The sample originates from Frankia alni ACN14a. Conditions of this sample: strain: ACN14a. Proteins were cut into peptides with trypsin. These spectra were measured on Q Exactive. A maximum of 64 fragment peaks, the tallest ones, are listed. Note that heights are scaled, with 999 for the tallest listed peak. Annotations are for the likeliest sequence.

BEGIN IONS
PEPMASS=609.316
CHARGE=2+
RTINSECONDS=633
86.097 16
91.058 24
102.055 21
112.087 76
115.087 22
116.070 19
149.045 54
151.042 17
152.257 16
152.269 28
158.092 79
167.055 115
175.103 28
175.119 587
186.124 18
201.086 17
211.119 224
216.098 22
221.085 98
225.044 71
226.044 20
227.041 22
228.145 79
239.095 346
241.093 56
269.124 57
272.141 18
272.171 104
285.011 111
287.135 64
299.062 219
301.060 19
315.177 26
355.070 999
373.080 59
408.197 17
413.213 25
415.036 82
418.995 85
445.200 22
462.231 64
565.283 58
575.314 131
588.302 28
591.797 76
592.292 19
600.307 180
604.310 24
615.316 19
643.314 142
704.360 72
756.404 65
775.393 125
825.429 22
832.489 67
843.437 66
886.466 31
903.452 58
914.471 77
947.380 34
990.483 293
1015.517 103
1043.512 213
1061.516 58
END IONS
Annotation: y1 = 175.12, y4 = 462.23, y5 = 575.31, y6 = 704.36, y7 = 775.39, y8 = 903.45, y9 = 990.48, b2 = 228.15, b3 = 315.18, b6 = 643.31, b7 = 756.40, b8 = 843.44, b9 = 914.47, b10 = 1043.51, y1-NH3 = 158.09, y2-NH3 = 287.14, y4-NH3 = 445.20, y10-NH3^2 = 565.28, b2-NH3 = 211.12, b8-H2O^2 = 413.21, a6 = 615.32, a10 = 1015.52, precursor-H2O^2 = 600.31, int. AE = 201.09, int. SQ = 216.10, immonium L/I = 86.10, immonium E = 102.06, immonium R-NH3 = 112.09
Best hit: ARSQAELSAER, probability 99%
Mods: none; Molecular formula: C48H84N18O19; Backbone bonds with an ion: 9 of 10